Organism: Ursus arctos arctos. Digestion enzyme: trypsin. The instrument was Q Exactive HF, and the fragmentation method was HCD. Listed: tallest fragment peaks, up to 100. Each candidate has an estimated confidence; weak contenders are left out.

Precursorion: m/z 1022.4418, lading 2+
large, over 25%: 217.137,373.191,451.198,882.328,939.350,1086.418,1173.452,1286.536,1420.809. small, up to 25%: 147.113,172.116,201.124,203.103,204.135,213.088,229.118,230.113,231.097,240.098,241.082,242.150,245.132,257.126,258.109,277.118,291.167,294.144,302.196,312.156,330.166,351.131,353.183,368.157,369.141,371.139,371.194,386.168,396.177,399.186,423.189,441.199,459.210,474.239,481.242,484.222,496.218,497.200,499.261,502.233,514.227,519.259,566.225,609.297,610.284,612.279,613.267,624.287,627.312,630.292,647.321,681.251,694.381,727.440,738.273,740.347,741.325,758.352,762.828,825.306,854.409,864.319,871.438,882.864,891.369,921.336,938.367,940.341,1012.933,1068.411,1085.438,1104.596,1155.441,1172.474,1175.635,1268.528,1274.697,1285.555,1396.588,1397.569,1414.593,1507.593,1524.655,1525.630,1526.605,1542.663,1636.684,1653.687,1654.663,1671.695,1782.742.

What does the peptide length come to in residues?
Length: 19 residues.

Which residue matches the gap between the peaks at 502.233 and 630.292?
The spacing comes out at 128.059. That corresponds to glutamine (Q), residue mass 128.059.

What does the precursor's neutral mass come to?
2042.869 Da, found by subtracting 1.00728 from the m/z and multiplying the difference by 2.

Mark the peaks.
y1 147.113
internal LS 201.124
y2 204.135
a2 217.137
internal QE-CO 230.113
internal QE-H2O 240.098
internal LQ 242.150
b2 245.132
internal QQ 257.126
internal QE 258.109
y3 291.167
internal LQE-H2O 353.183
internal QEQ-H2O 368.157
internal LQE 371.194
b3 373.191
internal QEQ 386.168
y4 451.198
a4 474.239
b4-H2O 484.222
b4 502.233
internal QEQQ 514.227
y5 566.225
b5-H2O 612.279
b5-NH3 613.267
b5 630.292
y6 681.251
y7 738.273
b6-H2O 740.347
b6-NH3 741.325
b6 758.352
y15-H2O^2+ 762.828
y8 825.306
b7-NH3 854.409
y9-H2O 864.319
b7 871.438
y9 882.328
y17-H2O^2+ 891.369
y10-H2O 921.336
y10 939.350
y11-H2O 1068.411
y11 1086.418
y12-H2O 1155.441
y12 1173.452
y13-H2O 1268.528
y13 1286.536
y14-H2O 1396.588
y14-NH3 1397.569
y14 1414.593
y15-H2O 1524.655
y15-NH3 1525.630
y15 1542.663
y16-H2O 1653.687
y16-NH3 1654.663
y16 1671.695
y17-NH3 1782.742

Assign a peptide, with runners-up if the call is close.
MLQEQQLSFGGSGN(+0.98)DC(+57.02)SGK
ID confidence: 0.99

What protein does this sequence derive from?
Serotransferrin (TF, A0A452RUE7, Ursus americanus), residues 630 to 648; number of other genes with the same peptide: 2.

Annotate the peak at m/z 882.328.
m/z 882.328 = y9; the last 9 residues (GSGNDCSGK), charge 1+.

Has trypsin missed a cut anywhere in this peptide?
Missed sites: 0.